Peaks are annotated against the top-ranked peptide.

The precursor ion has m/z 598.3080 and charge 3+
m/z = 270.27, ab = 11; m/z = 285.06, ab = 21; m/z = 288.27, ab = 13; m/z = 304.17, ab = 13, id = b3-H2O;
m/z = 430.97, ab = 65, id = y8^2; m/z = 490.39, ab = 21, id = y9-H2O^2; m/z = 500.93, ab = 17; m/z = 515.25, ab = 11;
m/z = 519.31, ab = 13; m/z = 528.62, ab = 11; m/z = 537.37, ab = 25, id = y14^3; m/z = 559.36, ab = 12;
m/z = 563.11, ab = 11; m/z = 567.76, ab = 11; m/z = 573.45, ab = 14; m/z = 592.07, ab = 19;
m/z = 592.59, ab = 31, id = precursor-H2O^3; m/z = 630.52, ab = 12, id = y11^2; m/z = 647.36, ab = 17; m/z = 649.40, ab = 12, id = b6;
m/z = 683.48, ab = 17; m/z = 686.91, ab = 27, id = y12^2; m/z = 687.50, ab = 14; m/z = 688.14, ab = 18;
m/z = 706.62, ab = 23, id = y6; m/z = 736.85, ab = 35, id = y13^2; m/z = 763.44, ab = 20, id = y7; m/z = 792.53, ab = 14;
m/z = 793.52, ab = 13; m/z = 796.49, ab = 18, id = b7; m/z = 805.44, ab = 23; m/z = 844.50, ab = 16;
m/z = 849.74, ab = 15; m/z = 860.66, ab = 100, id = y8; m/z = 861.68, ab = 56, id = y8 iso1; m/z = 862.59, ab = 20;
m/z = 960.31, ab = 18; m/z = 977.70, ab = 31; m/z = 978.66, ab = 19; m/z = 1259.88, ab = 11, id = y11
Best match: PSHVLDFHPGDAFVVR (very strong)
Molecular formula: C83H121N23O22; Error: -1.9 ppm; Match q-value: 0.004; Measured neutral mass: 1791.902 Da

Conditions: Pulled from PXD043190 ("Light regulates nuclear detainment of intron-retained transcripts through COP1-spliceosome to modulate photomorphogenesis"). Derived from Arabidopsis thaliana. Sample conditions: genotype: DCS4 overexpression (Flag tag); treatment: immunoprecipitation bait DCS4 (Flag tag). The proteins underwent trypsin digestion. MS/MS on Orbitrap Fusion, fragmentation by HCD. Fragments were measured at unit resolution, so match them within 0.5 m/z.